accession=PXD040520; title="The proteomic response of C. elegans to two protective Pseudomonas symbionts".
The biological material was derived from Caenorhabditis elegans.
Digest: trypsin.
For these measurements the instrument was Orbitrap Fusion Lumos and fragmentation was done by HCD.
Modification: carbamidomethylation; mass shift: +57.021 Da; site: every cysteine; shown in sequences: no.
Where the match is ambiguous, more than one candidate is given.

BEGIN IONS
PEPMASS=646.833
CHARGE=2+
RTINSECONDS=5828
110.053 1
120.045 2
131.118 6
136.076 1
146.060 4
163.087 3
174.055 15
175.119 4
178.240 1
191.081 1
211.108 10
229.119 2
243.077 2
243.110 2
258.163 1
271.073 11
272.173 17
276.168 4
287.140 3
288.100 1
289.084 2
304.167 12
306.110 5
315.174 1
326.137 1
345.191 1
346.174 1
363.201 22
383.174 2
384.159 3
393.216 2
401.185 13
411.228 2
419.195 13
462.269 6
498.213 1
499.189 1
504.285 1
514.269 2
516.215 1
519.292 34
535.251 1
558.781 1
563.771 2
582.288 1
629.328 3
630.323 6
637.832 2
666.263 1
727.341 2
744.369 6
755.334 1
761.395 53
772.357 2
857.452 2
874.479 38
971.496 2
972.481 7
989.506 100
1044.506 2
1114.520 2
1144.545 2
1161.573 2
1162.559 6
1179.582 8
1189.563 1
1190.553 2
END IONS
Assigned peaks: y1 = 175.12, y2 = 276.17, y3 = 363.20, y4 = 462.27, y5 = 519.29, y7 = 761.40, y8 = 874.48, y9 = 989.51, y10 = 1179.58, b2 = 304.17, b3 = 419.20, y3-H2O = 345.19, y3-NH3 = 346.17, y6-NH3 = 630.32, y6-H2O++ = 315.17, y7-NH3 = 744.37, y8-NH3 = 857.45, y9-H2O = 971.50, y9-NH3 = 972.48, y10-H2O = 1161.57, y10-NH3 = 1162.56, b3-H2O = 401.19, b4-H2O = 514.27, precursor-H2O++ = 637.83, DL internal = 229.12, NQ internal = 243.11, W[Trp->Kynurenin]D internal = 306.11
Candidates: {"LW[Trp->Kynurenin]DLNQGVSTR": "90%"}
Monoisotopic mass: 1291.6521 Da | Intensity explained: 75% | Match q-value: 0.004